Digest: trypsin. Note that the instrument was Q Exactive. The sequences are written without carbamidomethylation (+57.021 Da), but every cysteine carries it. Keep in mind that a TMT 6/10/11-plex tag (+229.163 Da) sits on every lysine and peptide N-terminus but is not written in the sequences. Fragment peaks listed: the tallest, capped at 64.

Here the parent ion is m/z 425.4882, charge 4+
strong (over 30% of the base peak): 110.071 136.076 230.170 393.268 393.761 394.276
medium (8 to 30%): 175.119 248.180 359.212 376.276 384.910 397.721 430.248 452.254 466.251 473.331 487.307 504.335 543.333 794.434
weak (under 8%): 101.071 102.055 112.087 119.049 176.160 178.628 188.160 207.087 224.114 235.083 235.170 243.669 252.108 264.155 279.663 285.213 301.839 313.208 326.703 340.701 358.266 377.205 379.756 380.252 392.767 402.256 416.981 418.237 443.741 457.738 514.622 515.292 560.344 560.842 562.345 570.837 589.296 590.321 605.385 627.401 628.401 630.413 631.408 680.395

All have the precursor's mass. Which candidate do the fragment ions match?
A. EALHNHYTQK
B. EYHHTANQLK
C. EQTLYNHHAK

A
How many b and y ions does each candidate match? 11 for A, 2 for B and 3 for C.

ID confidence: 0.99
Annotated peaks:
376.276 y1
504.335 y2
605.385 y3
359.212 b1
430.248 b2
543.333 b3
680.395 b4
340.701 b4 2+
794.434 b5
397.721 b5 2+
466.251 b6 2+
358.266 y1-H2O
487.307 y2-NH3
457.738 b6-NH3 2+
589.296 b8-H2O 2+
402.256 a2
101.071 imm Q
102.055 imm E
110.071 imm H
136.076 imm Y
230.170 intact tag